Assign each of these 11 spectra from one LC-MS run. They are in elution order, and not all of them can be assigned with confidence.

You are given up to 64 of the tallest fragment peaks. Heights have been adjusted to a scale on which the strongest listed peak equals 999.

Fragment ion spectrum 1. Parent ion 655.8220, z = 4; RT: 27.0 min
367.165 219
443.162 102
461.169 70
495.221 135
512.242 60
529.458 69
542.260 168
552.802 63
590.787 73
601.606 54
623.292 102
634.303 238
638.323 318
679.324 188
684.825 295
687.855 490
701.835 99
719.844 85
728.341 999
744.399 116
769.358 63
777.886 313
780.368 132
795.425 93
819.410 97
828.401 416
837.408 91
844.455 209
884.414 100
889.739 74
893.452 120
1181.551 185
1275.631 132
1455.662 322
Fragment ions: 728.341 = y13^2 | 828.401 = y15^2 | 1455.662 = y13 | 777.886 = y14^2 | 684.825 = y12^2 | 634.303 = y11^2 | 367.165 = PPGD internal | 679.324 = y5 | 1181.551 = y22-17^2 | 542.260 = y4 | 495.221 = PPGDQ internal | 780.368 = y6 | 893.452 = y7 | 819.410 = b8-18 | 837.408 = b8 | 590.787 = y10^2 | 769.358 = y14-17^2
Top hit: QLTPPGDQQTVSTSTGEITHHEEK
Estimated confidence: 0.90
Other possibilities: none in contention
PTMs: none
Elemental formula: C109H174N32O43
Termini: one end was not made by the enzyme
Order not fixed by the main ion series: Q1-Q8, T15-E17, H21-K24

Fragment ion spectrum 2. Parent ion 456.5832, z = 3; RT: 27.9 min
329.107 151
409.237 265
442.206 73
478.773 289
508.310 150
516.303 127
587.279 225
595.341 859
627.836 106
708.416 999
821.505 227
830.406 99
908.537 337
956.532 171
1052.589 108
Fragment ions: 708.416 = y6 | 595.341 = y5 | 908.537 = y8 | 409.237 = y3 | 821.505 = y7 | 508.310 = y4 | 1052.589 = y10 | 627.836 = y12^2
Top hit: LSDGSSIISVHPR
Estimated confidence: 0.99
Other possibilities: none in contention
PTMs: none
Elemental formula: C58H98N18O20
Order not fixed by the main ion series: S2-D3, G4-S5, H11-R13

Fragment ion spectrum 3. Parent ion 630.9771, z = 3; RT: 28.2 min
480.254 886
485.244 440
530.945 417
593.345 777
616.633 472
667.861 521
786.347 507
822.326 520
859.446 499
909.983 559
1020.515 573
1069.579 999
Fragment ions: 1069.579 = y9 | 480.254 = y4 | 593.345 = y5 | 667.861 = y11^2 | 822.326 = b8 | 859.446 = y7
Top hit: GEDGPTHQPIEHIASFR
Estimated confidence: 0.90
Other possibilities: none in contention
PTMs: none
Elemental formula: C82H123N25O27
Termini: one end was not made by the enzyme
Order not fixed by the main ion series: G1-T6, H7-Q8, P9-I10, E11-H12, A14-R17

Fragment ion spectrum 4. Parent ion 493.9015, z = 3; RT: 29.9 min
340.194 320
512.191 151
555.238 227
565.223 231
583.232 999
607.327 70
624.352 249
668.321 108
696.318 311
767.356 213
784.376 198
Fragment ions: 583.232 = b6 | 340.194 = y3 | 696.318 = b7 | 624.352 = y6 | 565.223 = b6-18 | 555.238 = a6 | 767.356 = y7-17 | 784.376 = y7 | 512.191 = b5 | 668.321 = a7 | 607.327 = y6-17
Top hit: EHGMGAIC[+57.0215]NGIALH
Estimated confidence: 0.90
Other possibilities: none in contention
PTMs: carbamidomethylation on C8
Elemental formula: C61H98N20O19S2
Termini: one end was not made by the enzyme
Order not fixed by the main ion series: E1-G5, N9-I11, A12-H14

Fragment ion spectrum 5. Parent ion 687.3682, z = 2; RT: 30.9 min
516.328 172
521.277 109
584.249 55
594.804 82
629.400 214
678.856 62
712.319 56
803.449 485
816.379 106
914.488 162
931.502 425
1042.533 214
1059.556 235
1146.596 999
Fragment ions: 1146.596 = y10 | 803.449 = y7 | 931.502 = y8 | 1059.556 = y9 | 1042.533 = y9-17 | 629.400 = y6 | 914.488 = y8-17 | 678.856 = precursor-17^2
Top hit: NLSQQC[+71.0371]LNALAK
Estimated confidence: 0.40
Other possibilities: none in contention

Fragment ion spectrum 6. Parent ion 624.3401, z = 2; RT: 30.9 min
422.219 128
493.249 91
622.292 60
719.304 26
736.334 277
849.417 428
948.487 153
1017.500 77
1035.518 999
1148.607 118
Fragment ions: 1035.518 = y9 | 849.417 = y7 | 736.334 = y6 | 948.487 = y8 | 1148.607 = y10 | 493.249 = y4 | 1017.500 = y9-18 | 622.292 = y5 | 719.304 = y6-17
Top hit: VLSVLNEATC[+71.0371]K
Estimated confidence: 0.70
Other possibilities: none in contention

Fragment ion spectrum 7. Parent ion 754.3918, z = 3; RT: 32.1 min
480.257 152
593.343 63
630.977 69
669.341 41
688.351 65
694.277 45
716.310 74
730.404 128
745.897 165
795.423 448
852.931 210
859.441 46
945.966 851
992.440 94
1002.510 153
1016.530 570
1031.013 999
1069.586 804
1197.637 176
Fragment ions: 1031.013 = y19^2 | 945.966 = y17^2 | 1069.586 = y9 | 795.423 = y14^2 | 852.931 = y15^2 | 1197.637 = y10 | 1002.510 = y18^2 | 480.257 = y4 | 730.404 = y6 | 593.343 = y5 | 859.441 = y7
Top hit: SIGLGEDGPTHQPIEHIASFR
Estimated confidence: 0.90
Other possibilities: none in contention
PTMs: none
Elemental formula: C99H153N29O32
Termini: one end was not made by the enzyme
Order not fixed by the main ion series: S1-I2, G5-E6, G8-H11, P13-I14, A18-R21

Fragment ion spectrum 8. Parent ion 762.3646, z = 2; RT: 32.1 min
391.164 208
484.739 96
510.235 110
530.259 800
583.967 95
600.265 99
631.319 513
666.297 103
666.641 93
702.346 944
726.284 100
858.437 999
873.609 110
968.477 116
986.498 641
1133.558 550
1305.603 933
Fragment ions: 858.437 = y7 | 702.346 = y6 | 1305.603 = y11 | 530.259 = y4 | 986.498 = y8 | 1133.558 = y9 | 391.164 = b4 | 968.477 = y8-18 | 666.297 = b6
Top hit: AFGDFQK[+27.9949]ATPEER
Estimated confidence: 0.90
Other possibilities: none in contention
PTMs: formylation on K7
Elemental formula: C67H98N18O23
Order not fixed by the main ion series: A1-F2, G3-D4, A8-T9, P10-R13

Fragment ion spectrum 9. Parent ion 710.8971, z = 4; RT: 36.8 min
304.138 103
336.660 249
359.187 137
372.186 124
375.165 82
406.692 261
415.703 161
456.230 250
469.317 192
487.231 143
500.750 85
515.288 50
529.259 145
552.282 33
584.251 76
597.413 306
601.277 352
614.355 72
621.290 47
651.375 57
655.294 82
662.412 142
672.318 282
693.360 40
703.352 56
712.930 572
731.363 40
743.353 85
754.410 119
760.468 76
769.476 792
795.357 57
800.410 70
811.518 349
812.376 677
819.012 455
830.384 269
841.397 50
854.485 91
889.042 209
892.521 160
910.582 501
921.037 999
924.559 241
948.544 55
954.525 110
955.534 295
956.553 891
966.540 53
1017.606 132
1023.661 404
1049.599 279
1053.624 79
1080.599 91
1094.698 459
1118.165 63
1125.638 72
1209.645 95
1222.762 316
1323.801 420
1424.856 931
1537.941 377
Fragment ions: 921.037 = y17^2 | 1424.856 = y13 | 956.553 = y18^2 | 769.476 = y14^2 | 812.376 = b8-18 | 712.930 = y13^2 | 910.582 = y8 | 1094.698 = y10 | 819.012 = y15^2 | 1323.801 = y12 | 1023.661 = y9 | 1537.941 = y14 | 601.277 = b5 | 811.518 = y7 | 1222.762 = y11 | 597.413 = y5 | 672.318 = b6 | 1049.599 = y20^2 | 830.384 = b8 | 924.559 = y18-64^2 | 889.042 = y17-64^2 | 469.317 = y4 | 892.521 = y16^2 | 487.231 = b4 | 662.412 = y12^2 | 1017.606 = y20-64^2 | 743.353 = b7 | 655.294 = b6-17 | 760.468 = y14-18^2 | 584.251 = b5-17 | 614.355 = y17^3
Top hit: C[+71.0371]ALQNAASVAGM[+15.9949]VLTTQAIVVDKPKPK
Estimated confidence: 0.70
Other possibilities: none in contention

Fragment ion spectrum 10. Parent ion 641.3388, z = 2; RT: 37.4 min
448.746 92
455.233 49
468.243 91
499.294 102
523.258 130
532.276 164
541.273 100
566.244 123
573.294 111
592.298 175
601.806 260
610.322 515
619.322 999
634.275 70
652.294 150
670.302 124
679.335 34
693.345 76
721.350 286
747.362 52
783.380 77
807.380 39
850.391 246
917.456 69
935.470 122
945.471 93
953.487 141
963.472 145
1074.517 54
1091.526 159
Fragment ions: 532.276 = y9-18^2 | 652.294 = y5-18 | 953.487 = y8 | 670.302 = y5 | 935.470 = y8-18 | 499.294 = b5 | 541.273 = y9^2 | 468.243 = y8-18^2 | 783.380 = y6 | 747.362 = b7-18
Top hit: TVQGLIEELQK, carrying an aluminium ion in place of three protons (+23.958 Da) at an undetermined site
Estimated confidence: 0.40
Other possibilities: none in contention

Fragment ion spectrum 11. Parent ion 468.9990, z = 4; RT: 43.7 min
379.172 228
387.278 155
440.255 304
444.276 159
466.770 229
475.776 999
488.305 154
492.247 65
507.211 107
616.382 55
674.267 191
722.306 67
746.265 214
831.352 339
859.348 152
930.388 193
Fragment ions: 831.352 = a7 | 746.265 = b6 | 930.388 = b8 | 387.278 = y3 | 859.348 = b7 | 492.247 = b4 | 616.382 = y6
Top hit: SQYLDDIAILTGATVIR plus an aluminium ion in place of three protons (+23.958 Da), site not determined
Estimated confidence: 0.40
Other possibilities: none in contention

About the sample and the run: Taxonomy: Arabidopsis thaliana. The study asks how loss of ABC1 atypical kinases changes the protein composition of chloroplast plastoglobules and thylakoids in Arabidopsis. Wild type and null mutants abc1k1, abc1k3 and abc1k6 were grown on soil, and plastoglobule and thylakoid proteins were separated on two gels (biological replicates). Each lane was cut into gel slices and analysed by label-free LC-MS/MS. Sample conditions: strain: Col-0; time: 2.5 weeks growth; medium: soil, 16 hour photoperiod. Peptides were produced with trypsin as the protease. MS used: Q Exactive.